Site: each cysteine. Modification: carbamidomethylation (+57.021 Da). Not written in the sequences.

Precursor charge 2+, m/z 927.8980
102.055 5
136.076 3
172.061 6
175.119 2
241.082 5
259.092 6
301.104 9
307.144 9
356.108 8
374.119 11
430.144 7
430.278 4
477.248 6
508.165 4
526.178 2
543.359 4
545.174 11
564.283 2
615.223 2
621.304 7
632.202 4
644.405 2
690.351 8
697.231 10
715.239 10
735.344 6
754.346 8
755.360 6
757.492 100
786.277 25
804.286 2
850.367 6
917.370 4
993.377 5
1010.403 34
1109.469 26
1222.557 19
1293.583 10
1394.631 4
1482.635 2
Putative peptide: EEDSTALVCDNGSGLCK (prob. 0.99)
Mods: only the fixed ones
Molecular formula: C72H119N21O32S2
Calculated mass: 1853.7771 Da
Precursor mass error: +2.3 ppm
Bond coverage: 13 of 16
Species: Homo sapiens
Measured neutral mass: 1853.781 Da
Residues whose order the peaks leave open: G14-L15, C16-K17
Marked peaks: 307.144 = y2 +CK; 477.248 = y4 +GL; 564.283 = y5 +S; 621.304 = y6 +G; 735.344 = y7 +N; 850.367 = y8 +D; 1010.403 = y9 +C; 1109.469 = y10 +V; 1222.557 = y11 +L; 1293.583 = y12 +A; 1394.631 = y13 +T; 259.092 = b2 +EE; 374.119 = b3 +D; 993.377 = y9-NH3; 241.082 = b2-H2O; 356.108 = b3-H2O; 615.223 = b6-H2O; 102.055 = a1

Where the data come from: Taxon: Homo sapiens. Sample details: fraction: 04. Fragmented by HCD.